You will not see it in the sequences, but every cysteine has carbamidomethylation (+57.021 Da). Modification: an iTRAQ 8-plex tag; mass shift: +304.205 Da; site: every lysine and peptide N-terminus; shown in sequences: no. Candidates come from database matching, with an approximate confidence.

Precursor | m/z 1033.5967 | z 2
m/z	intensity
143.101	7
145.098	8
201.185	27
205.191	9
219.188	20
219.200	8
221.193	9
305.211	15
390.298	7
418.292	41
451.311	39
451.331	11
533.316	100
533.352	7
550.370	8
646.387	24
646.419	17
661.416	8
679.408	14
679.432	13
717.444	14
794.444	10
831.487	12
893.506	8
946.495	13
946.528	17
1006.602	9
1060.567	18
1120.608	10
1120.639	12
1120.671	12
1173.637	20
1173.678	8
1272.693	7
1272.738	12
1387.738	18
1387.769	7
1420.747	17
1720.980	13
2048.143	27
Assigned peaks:
| m/z | ion |
|---|---|
| 451.311 | y1 +K |
| 679.432 | y3 +EV |
| 794.444 | y4 +D |
| 893.506 | y5 +V |
| 1006.602 | y6 +L |
| 1120.639 | y7 +N |
| 1420.747 | y10 +AND |
| 418.292 | b1 +I |
| 533.316 | b2 +D |
| 646.419 | b3 +I |
| 717.444 | b4 +A |
| 831.487 | b5 +N |
| 946.528 | b6 +D |
| 1060.567 | b7 +N |
| 1173.637 | b8 +L |
| 1272.693 | b9 +V |
| 1387.738 | b10 +D |
| 533.352 | y2-NH3 |
| 661.416 | y3-H2O |
| 390.298 | a1 |
| 305.211 | tag ion |
Suggested sequence: IDIANDNLVDEVK, 99%
PTMs: only the fixed ones
Precursor error: +13.2 ppm
Intensity explained: 62%
Bonds covered: 11 of 12
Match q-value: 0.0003
Observed mass: 2065.179 Da

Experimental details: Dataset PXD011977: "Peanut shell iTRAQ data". Taxonomy: Arachis hypogaea. The sample: run type: fraction series; material: shell; extract: high-pH reversed-phase peptide fraction; itraq channels: mixed treatment conditions. Protein digestion was performed with trypsin. The instrument in this experiment was TripleTOF 5600.